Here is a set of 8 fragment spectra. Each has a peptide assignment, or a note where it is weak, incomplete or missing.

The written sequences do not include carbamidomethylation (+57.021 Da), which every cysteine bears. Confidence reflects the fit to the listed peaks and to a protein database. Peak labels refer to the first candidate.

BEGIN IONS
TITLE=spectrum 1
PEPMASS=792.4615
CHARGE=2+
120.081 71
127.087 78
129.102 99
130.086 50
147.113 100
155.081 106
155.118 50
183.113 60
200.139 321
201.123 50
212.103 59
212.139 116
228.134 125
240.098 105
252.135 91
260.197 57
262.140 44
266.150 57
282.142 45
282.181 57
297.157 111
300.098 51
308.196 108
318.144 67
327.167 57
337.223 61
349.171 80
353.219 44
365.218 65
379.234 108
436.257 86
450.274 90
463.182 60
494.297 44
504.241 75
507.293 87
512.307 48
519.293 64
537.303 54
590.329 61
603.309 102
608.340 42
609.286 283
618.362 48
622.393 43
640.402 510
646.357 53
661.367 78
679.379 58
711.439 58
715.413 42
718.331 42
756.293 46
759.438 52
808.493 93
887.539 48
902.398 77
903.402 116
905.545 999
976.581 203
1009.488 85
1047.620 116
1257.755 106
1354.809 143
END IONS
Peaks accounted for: 905.55 [y9], 640.40 [y6], 976.58 [y10], 1354.81 [y14], 1047.62 [y11], 308.20 [PPL internal], 379.23 [PPLA internal], 1257.76 [y13], 155.08 [b2-H2O], 147.11 [y1], 129.10 [y1-H2O], 808.49 [y8], 252.14 [GPP internal], 450.27 [PPLAA internal], 661.37 [b8-H2O], 365.22 [GPPL internal], 519.29 [b6-H2O], 590.33 [b7-H2O], 212.10 [b3-H2O], 679.38 [b8], 711.44 [y7], 282.18 [PLA internal], 327.17 [b4], 266.15 [APP internal], 260.20 [y2], 537.30 [b6], 130.09 [y1-NH3], 887.54 [y9-H2O], 282.14 [PPS internal], 494.30 [PPSVL internal], 353.22 [PLAA internal], 622.39 [y6-H2O], 608.34 [b7]
Best hit: ATGPPLAAPPAPPSVLK
Match confidence: very high
Also possible: none in contention

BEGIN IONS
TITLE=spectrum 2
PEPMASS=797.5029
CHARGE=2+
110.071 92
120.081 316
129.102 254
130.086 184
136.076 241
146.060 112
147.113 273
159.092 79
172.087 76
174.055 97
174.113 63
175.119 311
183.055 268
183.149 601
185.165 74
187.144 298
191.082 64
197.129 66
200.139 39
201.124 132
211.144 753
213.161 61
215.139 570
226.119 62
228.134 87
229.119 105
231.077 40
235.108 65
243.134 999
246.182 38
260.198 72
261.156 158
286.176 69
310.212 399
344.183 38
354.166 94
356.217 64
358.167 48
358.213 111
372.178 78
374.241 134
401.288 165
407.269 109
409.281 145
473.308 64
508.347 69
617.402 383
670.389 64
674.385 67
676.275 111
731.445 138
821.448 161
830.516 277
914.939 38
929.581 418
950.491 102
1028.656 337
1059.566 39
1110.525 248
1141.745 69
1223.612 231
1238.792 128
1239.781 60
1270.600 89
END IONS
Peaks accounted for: 243.13 [b2], 215.14 [a2], 929.58 [y8], 310.21 [PLV internal], 617.40 [y5], 1028.66 [y9], 120.08 [imm(F)], 830.52 [y7], 147.11 [y1], 129.10 [y1-H2O], 130.09 [y1-NH3], 409.28 [PLVV internal], 731.45 [y6], 1238.79 [y11], 358.21 [PLF internal], 407.27 [y3], 260.20 [y2], 1141.75 [y10], 508.35 [PLVVV internal], 356.22 [b3]
Best hit: IELPLVVVNPLFIK
Match confidence: very high
Also possible: none in contention

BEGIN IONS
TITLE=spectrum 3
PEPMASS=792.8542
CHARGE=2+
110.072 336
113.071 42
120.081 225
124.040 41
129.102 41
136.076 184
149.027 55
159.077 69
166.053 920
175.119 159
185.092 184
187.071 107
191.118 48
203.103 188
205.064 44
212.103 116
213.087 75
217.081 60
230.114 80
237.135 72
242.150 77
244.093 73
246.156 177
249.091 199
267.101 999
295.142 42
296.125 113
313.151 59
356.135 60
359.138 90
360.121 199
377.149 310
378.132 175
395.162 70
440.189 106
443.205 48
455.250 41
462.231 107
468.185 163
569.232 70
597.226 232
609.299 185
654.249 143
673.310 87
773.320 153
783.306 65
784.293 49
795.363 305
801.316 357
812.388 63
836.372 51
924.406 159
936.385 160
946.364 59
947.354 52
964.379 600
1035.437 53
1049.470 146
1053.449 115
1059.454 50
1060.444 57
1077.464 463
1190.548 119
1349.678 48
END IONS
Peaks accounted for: 267.10 [y2], 166.05 [y1], 964.38 [b8], 1077.46 [b9], 801.32 [b7], 110.07 [imm(H)], 377.15 [y3-H2O], 597.23 [b5], 120.08 [imm(F)], 249.09 [y2-H2O], 203.10 [y2-CH4SO], 136.08 [imm(Y)], 378.13 [y3-NH3], 468.19 [b4], 936.39 [a8], 773.32 [a7], 1049.47 [a9], 654.25 [b6], 1190.55 [b10], 212.10 [QT-H2O internal], 187.07 [EG internal], 440.19 [a4], 230.11 [QT internal], 242.15 [IQ internal], 395.16 [y3], 569.23 [a5], 159.08 [EG-CO internal], 783.31 [b7-H2O], 946.36 [b8-H2O], 1060.44 [b9-NH3], 947.35 [b8-NH3], 1059.45 [b9-H2O], 784.29 [b7-NH3]
Best hit: TNDHEGFYLIQTM[Oxidation]
Match confidence: very high
Also possible: none in contention

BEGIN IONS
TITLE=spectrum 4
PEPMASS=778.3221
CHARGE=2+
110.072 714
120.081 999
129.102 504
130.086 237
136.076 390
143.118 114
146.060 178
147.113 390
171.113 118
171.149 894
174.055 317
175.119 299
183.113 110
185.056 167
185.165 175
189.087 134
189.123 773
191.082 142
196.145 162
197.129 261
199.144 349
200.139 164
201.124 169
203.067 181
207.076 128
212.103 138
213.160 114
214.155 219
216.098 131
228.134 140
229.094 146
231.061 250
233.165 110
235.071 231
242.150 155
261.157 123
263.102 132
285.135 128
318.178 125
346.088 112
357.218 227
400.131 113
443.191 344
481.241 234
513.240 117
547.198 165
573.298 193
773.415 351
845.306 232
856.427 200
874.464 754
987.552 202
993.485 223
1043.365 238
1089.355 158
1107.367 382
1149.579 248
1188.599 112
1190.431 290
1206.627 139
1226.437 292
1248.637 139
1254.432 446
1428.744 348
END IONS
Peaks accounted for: 120.08 [imm(F)], 189.12 [y2], 110.07 [imm(H)], 1254.43 [b10], 1107.37 [b9], 1226.44 [a10], 1190.43 [b10-CH4SO], 231.06 [b2], 1043.37 [b9-CH4SO], 845.31 [b7], 203.07 [a2], 547.20 [FHM[Oxidation]D internal], 1089.36 [b9-H2O], 171.11 [y2-H2O], 400.13 [HM[Oxidation]D internal], 346.09 [b3]
Best hit: DDDTNFHM[Oxidation]DFIVA
Match confidence: very high
Also possible: none in contention

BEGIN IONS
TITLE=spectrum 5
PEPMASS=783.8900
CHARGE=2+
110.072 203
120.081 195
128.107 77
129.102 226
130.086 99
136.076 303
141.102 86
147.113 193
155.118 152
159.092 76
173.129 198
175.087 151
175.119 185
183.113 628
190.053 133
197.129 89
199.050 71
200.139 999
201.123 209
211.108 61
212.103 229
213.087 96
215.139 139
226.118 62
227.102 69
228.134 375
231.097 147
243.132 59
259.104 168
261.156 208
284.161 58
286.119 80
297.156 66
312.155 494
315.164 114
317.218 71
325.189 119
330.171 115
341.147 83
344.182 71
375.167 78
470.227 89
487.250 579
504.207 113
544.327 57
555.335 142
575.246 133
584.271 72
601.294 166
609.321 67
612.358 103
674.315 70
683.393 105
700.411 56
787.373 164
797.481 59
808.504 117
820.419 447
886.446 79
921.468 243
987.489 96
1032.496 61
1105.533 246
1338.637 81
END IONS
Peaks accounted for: 200.14 [a2], 487.25 [y4], 228.13 [b2], 136.08 [imm(Y)], 129.10 [y1-H2O], 261.16 [y2], 147.11 [y1], 601.29 [y5], 787.37 [y6], 315.16 [b3], 130.09 [y1-NH3], 987.49 [y8], 470.23 [y4-NH3], 341.15 [NPE internal], 1338.64 [y11], 886.45 [y7], 159.09 [imm(W)], 584.27 [y5-NH3], 297.16 [b3-H2O], 211.11 [b2-NH3]
Best hit: NISTYTVWNPENK with an M+1 precursor
Match confidence: high
Also possible: none in contention

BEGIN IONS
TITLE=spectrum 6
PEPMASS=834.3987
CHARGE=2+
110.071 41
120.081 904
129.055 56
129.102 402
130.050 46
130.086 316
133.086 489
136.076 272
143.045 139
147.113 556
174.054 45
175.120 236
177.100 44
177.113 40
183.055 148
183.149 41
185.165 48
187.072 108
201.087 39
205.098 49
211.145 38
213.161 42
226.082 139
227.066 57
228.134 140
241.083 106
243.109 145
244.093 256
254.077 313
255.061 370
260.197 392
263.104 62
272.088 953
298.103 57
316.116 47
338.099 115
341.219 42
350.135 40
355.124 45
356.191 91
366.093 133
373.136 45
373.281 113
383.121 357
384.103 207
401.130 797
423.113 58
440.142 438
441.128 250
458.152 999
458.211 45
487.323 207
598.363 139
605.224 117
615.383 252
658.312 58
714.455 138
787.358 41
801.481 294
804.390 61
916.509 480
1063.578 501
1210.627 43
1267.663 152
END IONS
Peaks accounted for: 458.15 [b4], 272.09 [b2], 120.08 [imm(F)], 401.13 [b3], 147.11 [y1], 1063.58 [y9], 916.51 [y8], 440.14 [b4-H2O], 129.10 [y1-H2O], 260.20 [y2], 255.06 [b2-NH3], 383.12 [b3-H2O], 130.09 [y1-NH3], 254.08 [b2-H2O], 801.48 [y7], 244.09 [a2], 615.38 [y5], 441.13 [b4-NH3], 384.10 [b3-NH3], 487.32 [y4], 1267.66 [y11], 243.11 [QN internal], 228.13 [VQ internal], 143.05 [b1], 714.46 [y6], 605.22 [b5], 373.28 [y3], 187.07 [EG internal], 356.19 [QNL internal], 263.10 [FD internal], 298.10 [EEG-H2O internal], 205.10 [GF internal], 316.12 [EEG internal], 373.14 [a3], 177.10 [GF-CO internal], 341.22 [NLL internal], 350.14 [FDS internal]
Best hit: [Formyl]-NEEGFFDSVQNLLK
Match confidence: low
Also possible: none in contention

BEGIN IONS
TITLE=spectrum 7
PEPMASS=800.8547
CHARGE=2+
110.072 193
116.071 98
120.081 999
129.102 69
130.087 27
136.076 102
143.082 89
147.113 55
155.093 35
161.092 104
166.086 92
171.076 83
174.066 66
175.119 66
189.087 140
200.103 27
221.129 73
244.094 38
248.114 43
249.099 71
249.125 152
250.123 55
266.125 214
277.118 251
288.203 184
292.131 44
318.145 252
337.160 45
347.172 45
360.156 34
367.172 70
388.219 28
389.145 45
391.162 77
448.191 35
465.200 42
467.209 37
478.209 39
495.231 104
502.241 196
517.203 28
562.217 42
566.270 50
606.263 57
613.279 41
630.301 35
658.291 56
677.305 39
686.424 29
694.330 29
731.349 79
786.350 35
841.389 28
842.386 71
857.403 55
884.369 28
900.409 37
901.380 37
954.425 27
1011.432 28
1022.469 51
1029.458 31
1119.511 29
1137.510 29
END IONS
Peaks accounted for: 120.08 [imm(F)], 318.15 [b3-H2O], 277.12 [FE internal], 266.13 [QH internal], 502.24 [y4], 110.07 [imm(H)], 249.13 [TF internal], 189.09 [b2], 161.09 [a2], 495.23 [QTQH internal], 136.08 [imm(Y)], 166.09 [y1], 171.08 [b2-H2O], 731.35 [y6], 391.16 [FEN internal], 221.13 [TF-CO internal], 842.39 [y7-NH3], 367.17 [TQH internal], 1022.47 [y8], 347.17 [y3-H2O], 337.16 [HQA internal], 292.13 [YQ internal], 465.20 [b4], 562.22 [b5-NH3], 613.28 [y5-NH3], 244.09 [EN internal], 630.30 [y5], 841.39 [y7-H2O], 200.10 [QA internal]
Best hit: STFENYQTQHQAF
Match confidence: very high
Also possible: none in contention

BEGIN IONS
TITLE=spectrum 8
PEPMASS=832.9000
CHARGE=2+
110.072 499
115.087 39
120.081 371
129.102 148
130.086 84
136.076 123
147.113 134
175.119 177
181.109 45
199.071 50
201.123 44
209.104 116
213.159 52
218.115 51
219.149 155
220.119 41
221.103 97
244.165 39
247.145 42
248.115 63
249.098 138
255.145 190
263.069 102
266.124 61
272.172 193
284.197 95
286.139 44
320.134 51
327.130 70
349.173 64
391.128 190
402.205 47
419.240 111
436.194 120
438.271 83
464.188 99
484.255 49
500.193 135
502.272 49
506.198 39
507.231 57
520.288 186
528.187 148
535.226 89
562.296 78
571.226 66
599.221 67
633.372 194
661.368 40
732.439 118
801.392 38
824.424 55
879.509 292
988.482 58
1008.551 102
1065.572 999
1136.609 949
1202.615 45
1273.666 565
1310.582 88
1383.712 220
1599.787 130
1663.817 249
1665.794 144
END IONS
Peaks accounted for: 1065.57 [y9], 1136.61 [y10], 1273.67 [y11], 110.07 [imm(H)], 120.08 [imm(F)], 879.51 [y7], 1383.71 [y12-H2O], 633.37 [y5], 272.17 [y2], 391.13 [b3], 255.15 [y2-NH3], 520.29 [y4], 175.12 [y1], 219.15 [FV-CO internal], 528.19 [b4], 500.19 [a4], 732.44 [y6], 209.10 [HA internal], 419.24 [y3], 263.07 [b2], 1008.55 [y8], 464.19 [b4-CH4SO], 535.23 [b5-CH4SO], 327.13 [b3-CH4SO], 599.22 [b5], 571.23 [a5], 266.12 [QH internal], 213.16 [VI internal], 199.07 [b2-CH4SO], 502.27 [y4-H2O], 181.11 [HA-CO internal], 247.15 [FV internal]
Best hit: M[Oxidation]DQHAGEFVITFPR with an M+1 precursor
Match confidence: very high
Also possible: none in contention

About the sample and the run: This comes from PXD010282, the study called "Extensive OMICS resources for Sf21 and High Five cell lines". The study covers Spodoptera frugiperda and Trichoplusia ni. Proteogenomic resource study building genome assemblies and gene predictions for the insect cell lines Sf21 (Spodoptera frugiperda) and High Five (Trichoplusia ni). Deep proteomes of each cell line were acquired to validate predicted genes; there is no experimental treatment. Digestion protease: trypsin. Note that fragments of known charge are reported as if singly charged.